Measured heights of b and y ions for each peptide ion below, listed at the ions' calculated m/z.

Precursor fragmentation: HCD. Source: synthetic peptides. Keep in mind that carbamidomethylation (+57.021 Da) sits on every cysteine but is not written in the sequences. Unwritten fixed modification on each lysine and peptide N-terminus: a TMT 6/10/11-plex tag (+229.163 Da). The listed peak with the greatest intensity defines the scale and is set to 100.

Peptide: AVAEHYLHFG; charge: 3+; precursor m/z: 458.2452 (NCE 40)
223.108 (16) "y2+"
301.207 (28) "b1+"
360.167 (14) "y3+"
369.211 (100) "b5++"
400.276 (46) "b2+"
450.742 (14) "b6++"
471.313 (43) "b3+"
507.285 (1) "b7++"
600.355 (91) "b4+"
737.414 (24) "b5+"
900.478 (7) "b6+"
1013.562 (1) "b7+"

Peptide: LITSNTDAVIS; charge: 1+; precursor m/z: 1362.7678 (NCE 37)
343.254 (82) "b1+"
456.338 (48) "b2+"
557.386 (31) "b3+"
644.418 (13) "b4+"
758.461 (20) "b5+"
859.509 (7) "b6+"
974.536 (100) "b7+"
1045.573 (46) "b8+"
1144.641 (16) "b9+"

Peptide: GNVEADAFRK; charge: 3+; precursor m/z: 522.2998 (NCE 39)
266.692 (2) "y2++"
287.192 (6) "b1+"
340.226 (2) "y3++"
375.745 (100) "y4++"
401.235 (20) "b2+"
433.258 (2) "y5++"
468.777 (17) "y6++"
500.303 (25) "b3+"
533.298 (3) "y7++"
629.346 (25) "b4+"
639.854 (3) "y9++"
700.383 (6) "b5+"
750.482 (2) "y4+"
815.410 (37) "b6+"
886.447 (5) "b7+"
936.546 (1) "y6+"
1065.589 (2) "y7+"